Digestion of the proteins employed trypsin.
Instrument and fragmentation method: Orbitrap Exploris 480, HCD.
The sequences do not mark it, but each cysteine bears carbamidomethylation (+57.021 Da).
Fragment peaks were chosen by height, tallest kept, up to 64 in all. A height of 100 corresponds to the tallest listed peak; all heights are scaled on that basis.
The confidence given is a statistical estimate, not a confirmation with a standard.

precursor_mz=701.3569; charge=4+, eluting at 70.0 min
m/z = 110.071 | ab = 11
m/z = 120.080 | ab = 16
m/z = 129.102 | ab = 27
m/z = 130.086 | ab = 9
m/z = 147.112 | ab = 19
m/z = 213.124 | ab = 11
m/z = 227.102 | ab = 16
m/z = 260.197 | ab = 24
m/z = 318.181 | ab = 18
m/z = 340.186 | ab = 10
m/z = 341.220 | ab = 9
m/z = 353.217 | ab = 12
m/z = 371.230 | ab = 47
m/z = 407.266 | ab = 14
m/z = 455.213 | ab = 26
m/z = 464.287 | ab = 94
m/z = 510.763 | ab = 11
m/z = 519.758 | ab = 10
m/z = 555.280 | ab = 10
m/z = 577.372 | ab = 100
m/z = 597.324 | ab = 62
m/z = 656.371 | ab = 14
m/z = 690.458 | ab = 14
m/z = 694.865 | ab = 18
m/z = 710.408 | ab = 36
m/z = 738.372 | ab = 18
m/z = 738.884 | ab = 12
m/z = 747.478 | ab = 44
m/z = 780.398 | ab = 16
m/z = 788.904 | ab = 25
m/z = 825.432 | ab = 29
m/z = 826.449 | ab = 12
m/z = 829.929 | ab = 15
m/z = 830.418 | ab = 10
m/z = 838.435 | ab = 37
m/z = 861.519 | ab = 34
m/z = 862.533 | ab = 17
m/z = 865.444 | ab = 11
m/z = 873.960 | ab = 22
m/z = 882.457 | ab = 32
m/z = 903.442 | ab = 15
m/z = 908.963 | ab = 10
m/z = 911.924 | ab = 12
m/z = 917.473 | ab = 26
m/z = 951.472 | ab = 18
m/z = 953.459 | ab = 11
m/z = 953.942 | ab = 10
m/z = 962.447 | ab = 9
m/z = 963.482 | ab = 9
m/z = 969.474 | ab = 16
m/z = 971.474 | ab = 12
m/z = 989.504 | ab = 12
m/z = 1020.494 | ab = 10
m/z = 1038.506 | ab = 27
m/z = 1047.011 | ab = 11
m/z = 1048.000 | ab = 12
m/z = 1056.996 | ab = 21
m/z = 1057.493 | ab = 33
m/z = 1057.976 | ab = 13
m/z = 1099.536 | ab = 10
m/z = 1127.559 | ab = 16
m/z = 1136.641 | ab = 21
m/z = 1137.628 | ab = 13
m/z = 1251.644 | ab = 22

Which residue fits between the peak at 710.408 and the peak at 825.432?
Delta = 115.024; match: aspartate (D) (residue mass 115.027).

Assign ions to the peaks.
  147.112 y1
  260.197 y2
  407.266 y3
  464.287 y4
  577.372 y5
  690.458 y6
  747.478 y7
  861.519 y8
  1136.641 y11
  1251.644 y12
  694.865 y13++
  738.372 y14++
  788.904 y15++
  838.435 y16++
  873.960 y17++
  917.473 y18++
  989.504 y20++
  1047.011 y21++
  371.230 b3
  597.324 b5
  710.408 b6
  825.432 b7
  882.457 b8
  1127.559 b11
  1056.996 b21++
  129.102 y1-H2O
  130.086 y1-NH3
  829.929 y16-NH3++
  908.963 y18-NH3++
  353.217 b3-H2O
  951.472 b9-H2O
  1038.506 b10-H2O
  519.758 b10-H2O++
  555.280 b11-H2O++
  911.924 b18-H2O++
  962.447 b19-H2O++
  227.102 internal-EP
  318.181 internal-IGF
  340.186 internal-IEP
  341.220 internal-GLIG
  455.213 internal-PELD
  110.071 imm(H)
  120.080 imm(F)
  1057.493 b21++ isotope

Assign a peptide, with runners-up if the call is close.
1. KIEPELDGSSAVTSHDSSTNGLIGFIK [99%]

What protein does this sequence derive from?
Glucose-6-phosphate isomerase (Gpi, Q6P6V0), residues 524 to 550.

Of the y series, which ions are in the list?
y1, y2, y3, y4, y5, y6, y7, y8, y11, y12, y13, y14, y15, y16, y17, y18, y20 and y21.

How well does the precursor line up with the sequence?
The deviation from the calculated m/z of 701.3594 is -3.5 ppm.

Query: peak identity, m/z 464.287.
m/z 464.287 is identified as y4, representing the last 4 residues (GFIK), charge 1+.